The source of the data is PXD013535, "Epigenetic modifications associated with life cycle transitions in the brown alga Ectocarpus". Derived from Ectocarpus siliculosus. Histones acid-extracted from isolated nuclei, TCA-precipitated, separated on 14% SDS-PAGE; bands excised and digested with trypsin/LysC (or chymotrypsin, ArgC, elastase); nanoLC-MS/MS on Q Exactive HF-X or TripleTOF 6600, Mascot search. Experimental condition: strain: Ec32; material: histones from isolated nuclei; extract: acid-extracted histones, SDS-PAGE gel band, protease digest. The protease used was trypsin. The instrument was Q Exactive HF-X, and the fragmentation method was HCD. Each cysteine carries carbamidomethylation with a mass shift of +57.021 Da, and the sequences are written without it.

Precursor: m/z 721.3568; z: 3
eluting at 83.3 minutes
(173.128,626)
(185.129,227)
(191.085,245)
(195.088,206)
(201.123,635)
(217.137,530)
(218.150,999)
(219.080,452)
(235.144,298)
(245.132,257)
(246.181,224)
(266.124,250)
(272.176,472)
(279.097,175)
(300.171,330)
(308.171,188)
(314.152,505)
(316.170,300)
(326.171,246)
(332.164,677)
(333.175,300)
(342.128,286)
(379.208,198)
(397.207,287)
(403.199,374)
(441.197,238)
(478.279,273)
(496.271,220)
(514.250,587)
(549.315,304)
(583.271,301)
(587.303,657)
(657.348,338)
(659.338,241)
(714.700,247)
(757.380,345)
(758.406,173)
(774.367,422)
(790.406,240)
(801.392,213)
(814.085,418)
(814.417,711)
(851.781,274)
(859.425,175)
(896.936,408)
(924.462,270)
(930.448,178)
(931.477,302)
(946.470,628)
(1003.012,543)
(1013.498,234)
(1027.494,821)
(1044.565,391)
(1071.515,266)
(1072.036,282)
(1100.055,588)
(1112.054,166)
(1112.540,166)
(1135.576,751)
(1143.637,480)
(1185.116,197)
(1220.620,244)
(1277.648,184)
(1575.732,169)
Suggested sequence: VYPLDAVYDVPEDVPEDVK, strong
Mods: none
Formula: C99H148N20O34
Monoisotopic mass: 2161.0467 Da
Backbone bonds with an ion: 7 of 18
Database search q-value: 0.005
Source protein: Enoyl-(Acyl carrier protein) reductase (Esi_0036_0144, D8LLF7)
Order not fixed by the main ion series: V1-A6, Y8-V10, D13-V14, P15-D17, V18-K19
Peaks accounted for: 246.181 = y2, 587.303 = y5, 801.392 = y7, 930.448 = y8, 1027.494 = y9, 514.250 = y9++, 659.338 = b6, 758.406 = b7, 1135.576 = b10, 235.144 = a2